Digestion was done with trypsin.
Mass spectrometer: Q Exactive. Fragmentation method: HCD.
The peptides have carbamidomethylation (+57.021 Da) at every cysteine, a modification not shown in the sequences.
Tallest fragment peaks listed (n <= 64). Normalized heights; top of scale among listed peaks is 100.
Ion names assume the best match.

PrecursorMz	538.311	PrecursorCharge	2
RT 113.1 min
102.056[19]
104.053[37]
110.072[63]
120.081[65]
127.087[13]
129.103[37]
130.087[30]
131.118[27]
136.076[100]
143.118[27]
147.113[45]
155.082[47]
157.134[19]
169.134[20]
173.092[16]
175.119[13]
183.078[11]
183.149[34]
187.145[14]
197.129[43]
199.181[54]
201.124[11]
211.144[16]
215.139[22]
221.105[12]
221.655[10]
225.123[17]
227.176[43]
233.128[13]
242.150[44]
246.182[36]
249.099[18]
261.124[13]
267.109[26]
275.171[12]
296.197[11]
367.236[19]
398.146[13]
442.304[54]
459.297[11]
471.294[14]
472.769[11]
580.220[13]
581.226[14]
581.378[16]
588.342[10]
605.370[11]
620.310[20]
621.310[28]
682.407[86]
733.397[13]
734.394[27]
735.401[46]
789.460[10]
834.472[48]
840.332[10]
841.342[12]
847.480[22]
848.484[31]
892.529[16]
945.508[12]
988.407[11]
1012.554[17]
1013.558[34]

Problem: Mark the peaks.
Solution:
147.113 → y1 +K
275.171 → y2 +Q
459.297 → y4 +AL
588.342 → y5 +E
735.401 → y6 +F
834.472 → y7 +V
242.150 → b2 +IQ
129.103 → y1-H2O
130.087 → y1-NH3
945.508 → y8-NH3
472.769 → y8-H2O^2
225.123 → b2-NH3
102.056 → immonium E
120.081 → immonium F

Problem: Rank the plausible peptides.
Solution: IQVFEALQK
Probability correct: 0.99

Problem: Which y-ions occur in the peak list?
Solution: y1, y2, y4, y5, y6 and y7.

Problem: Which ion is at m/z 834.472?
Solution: The identity of the m/z 834.472 peak is y7: the last 7 residues (VFEALQK), charge 1+.

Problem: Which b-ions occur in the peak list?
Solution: b2.